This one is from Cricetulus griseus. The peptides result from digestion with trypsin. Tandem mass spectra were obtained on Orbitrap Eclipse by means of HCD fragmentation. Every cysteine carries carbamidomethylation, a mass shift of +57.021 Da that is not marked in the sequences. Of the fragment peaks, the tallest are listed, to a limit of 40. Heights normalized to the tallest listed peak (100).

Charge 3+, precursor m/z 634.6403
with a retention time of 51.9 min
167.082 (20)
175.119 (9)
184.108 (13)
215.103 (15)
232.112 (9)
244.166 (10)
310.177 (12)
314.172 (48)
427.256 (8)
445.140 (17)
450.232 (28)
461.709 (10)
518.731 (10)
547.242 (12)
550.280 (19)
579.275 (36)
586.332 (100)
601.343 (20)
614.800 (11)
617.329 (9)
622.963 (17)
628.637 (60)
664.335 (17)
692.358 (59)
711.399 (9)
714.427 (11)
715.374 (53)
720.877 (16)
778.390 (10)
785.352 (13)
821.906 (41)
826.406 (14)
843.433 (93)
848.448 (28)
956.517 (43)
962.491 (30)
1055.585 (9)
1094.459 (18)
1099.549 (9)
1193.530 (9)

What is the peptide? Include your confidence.
QMSDLVEHNGVLESSTR
Probability: 99%

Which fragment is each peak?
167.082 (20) n/a
175.119 (9) y(1)
184.108 (13) n/a
215.103 (15) n/a
232.112 (9) a(2)
244.166 (10) n/a
310.177 (12) n/a
314.172 (48) n/a
427.256 (8) n/a
445.140 (17) b(4)-NH3
450.232 (28) y(4)
461.709 (10) b(8)-H2O++
518.731 (10) b(9)-H2O++
547.242 (12) b(10)-H2O++
550.280 (19) y(10)++
579.275 (36) y(5)
586.332 (100) n/a
601.343 (20) n/a
614.800 (11) y(11)++
617.329 (9) n/a
622.963 (17) n/a
628.637 (60) prec-H2O+++
664.335 (17) y(12)++
692.358 (59) y(6)
711.399 (9) n/a
714.427 (11) n/a
715.374 (53) n/a
720.877 (16) y(13)++
778.390 (10) y(14)++
785.352 (13) b(7)-H2O
821.906 (41) y(15)++
826.406 (14) n/a
843.433 (93) n/a
848.448 (28) y(8)
956.517 (43) n/a
962.491 (30) y(9)
1055.585 (9) n/a
1094.459 (18) b(10)-NH3
1099.549 (9) y(10)
1193.530 (9) b(11)-NH3
Another precursor seems to contribute: VDVIQEPGLSGR, 2+, precursor 635.34. Ions: b(2) 215.103, b(3) 314.172, b(4) 427.256, y(6) 586.332, y(7) 715.374, y(8) 843.433, y(9) 956.517, y(10) 1055.585